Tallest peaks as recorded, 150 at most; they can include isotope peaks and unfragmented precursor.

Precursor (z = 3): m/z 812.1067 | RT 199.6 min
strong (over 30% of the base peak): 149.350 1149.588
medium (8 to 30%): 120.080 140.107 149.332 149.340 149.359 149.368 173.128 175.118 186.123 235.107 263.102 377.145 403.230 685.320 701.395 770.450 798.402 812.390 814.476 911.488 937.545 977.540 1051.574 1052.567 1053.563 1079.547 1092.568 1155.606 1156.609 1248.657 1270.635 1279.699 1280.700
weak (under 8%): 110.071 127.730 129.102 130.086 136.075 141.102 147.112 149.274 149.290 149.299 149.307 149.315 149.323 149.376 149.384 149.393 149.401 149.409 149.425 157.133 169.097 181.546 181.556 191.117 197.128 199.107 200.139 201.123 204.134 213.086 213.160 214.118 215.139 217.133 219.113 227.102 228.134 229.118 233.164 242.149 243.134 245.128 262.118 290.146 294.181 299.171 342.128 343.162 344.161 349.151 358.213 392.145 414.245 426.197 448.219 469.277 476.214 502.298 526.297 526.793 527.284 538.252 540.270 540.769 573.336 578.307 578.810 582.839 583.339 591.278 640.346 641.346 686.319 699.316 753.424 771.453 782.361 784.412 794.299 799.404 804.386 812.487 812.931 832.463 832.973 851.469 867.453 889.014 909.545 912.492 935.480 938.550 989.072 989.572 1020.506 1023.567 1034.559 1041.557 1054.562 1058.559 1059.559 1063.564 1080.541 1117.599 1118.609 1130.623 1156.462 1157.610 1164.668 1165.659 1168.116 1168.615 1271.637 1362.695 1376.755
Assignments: 147.112 is y1 +K | 294.181 is y2 +F | 538.252 is y4 +DE | 685.320 is y5 +F | 343.162 is y5^2 | 798.402 is y6 +L | 911.488 is y7 +L | 1058.559 is y8 +F | 1155.606 is y9 +P | 578.307 is y9^2 | 1270.635 is y10 +D | 1117.599 is y18^2 | 201.123 is b2 +SI | 414.245 is b4 +GR | 640.346 is b6 +PE | 753.424 is b7 +L | 937.545 is b8 +K(prop) | 469.277 is b8^2 | 526.297 is b9^2 +N | 1164.668 is b10 +L | 582.839 is b10^2 | 1279.699 is b11 +D | 1376.755 is b12 +P | 129.102 is y1-H2O | 130.086 is y1-NH3 | 1034.559 is b9-NH3 | 173.128 is a2 | 909.545 is a8 | 358.213 is internal PFL | 392.145 is internal FDE | 527.284 is internal K(prop)NLD | 120.080 is imm. F | 578.810 is y9^2 13C | 583.339 is b10^2 13C | 641.346 is b6 13C | 686.319 is y5 13C | 799.404 is y6 13C | 912.492 is y7 13C | 938.550 is b8 13C | 1059.559 is y8 13C | 1156.609 is y9 13C | 1157.610 is y9 13C2 | 1271.637 is y10 13C | 1280.700 is b11 13C
Assignment: SIGRPELK(prop)NLDPFLLFDEFK
ID confidence: high
Calculated monoisotopic mass: 2433.2944 Da | Mass error: +1.6 ppm | Explained intensity: 28% | Bond coverage: 15 of 19 | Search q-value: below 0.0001 | Taxon: Homo sapiens | Neutral mass: 2433.298 Da | Order not shown by the fragments: S1-I2, G3-R4, P5-E6, D17-E18

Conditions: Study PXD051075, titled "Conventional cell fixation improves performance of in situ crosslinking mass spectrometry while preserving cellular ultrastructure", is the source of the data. The study's record names Escherichia coli and Homo sapiens. Experimental condition: strain: A549; material: cells; treatment: no fixation; dose: 1 mM labeling reagent; time: 30 min labeling; medium: Ham's F-12K with 10% FBS. The protein sample was treated with trypsin for digestion. Tandem mass spectra were obtained on Orbitrap Eclipse by means of HCD fragmentation.